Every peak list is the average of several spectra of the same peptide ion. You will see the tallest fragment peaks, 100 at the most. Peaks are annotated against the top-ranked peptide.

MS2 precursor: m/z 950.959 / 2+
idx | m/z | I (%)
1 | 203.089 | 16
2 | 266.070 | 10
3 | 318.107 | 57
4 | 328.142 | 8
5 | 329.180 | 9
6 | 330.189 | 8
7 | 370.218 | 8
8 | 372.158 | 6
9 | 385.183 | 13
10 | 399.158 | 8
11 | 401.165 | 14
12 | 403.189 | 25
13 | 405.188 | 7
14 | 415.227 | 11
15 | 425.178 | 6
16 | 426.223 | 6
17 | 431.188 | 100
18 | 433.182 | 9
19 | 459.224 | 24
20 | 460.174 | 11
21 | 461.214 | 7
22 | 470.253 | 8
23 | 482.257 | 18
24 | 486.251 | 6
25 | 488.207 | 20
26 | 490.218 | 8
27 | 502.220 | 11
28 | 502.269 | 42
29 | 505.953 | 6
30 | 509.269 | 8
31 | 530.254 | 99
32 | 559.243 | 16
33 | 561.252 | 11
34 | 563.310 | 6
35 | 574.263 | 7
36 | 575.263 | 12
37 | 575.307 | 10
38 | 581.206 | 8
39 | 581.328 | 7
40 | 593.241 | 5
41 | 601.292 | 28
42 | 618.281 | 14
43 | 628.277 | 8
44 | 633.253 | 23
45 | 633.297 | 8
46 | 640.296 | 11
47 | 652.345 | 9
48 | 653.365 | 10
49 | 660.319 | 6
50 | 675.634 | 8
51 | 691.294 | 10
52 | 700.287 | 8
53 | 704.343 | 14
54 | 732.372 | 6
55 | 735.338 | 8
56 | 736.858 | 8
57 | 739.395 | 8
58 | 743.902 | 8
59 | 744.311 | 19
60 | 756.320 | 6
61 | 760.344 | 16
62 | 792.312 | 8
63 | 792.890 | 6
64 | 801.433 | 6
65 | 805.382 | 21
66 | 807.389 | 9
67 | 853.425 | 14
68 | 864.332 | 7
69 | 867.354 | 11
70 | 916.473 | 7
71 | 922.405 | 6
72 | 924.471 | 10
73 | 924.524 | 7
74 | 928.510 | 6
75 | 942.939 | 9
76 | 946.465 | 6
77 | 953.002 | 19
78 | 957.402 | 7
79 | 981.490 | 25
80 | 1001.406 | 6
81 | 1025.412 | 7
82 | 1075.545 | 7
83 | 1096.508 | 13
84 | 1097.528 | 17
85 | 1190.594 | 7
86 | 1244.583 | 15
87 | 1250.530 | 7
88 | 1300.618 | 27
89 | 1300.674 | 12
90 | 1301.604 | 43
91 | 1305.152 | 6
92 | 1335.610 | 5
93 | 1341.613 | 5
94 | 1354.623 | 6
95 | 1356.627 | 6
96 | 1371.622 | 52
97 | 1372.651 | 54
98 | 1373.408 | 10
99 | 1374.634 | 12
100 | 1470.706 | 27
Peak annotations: 482.257: y4, 581.328: y5, 652.345: y6, 739.395: y7, 853.425: y8, 924.471: y9, 981.490: y10, 1096.508: y11, 1300.618: y13, 1371.622: y14, 1470.706: y15, 203.089: b2, 318.107: b3, 431.188: b4, 530.254: b5, 601.292: b6, 805.382: b8, 563.310: y5-H2O, 1354.623: y14-NH3, 640.296: b7-H2O, 502.269: a5, 1097.528: y11 13C, 1301.604: y13 13C
Possible sequences: {"MADLVAGFDGANSAVFSTK": "high"}
Mods: none
Intensity explained: 46%
Order not fixed by the main ion series: M1-A2, G7-F8, F16-K19

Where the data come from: The sample under study is from Zea mays. Fragmentation technique: CID.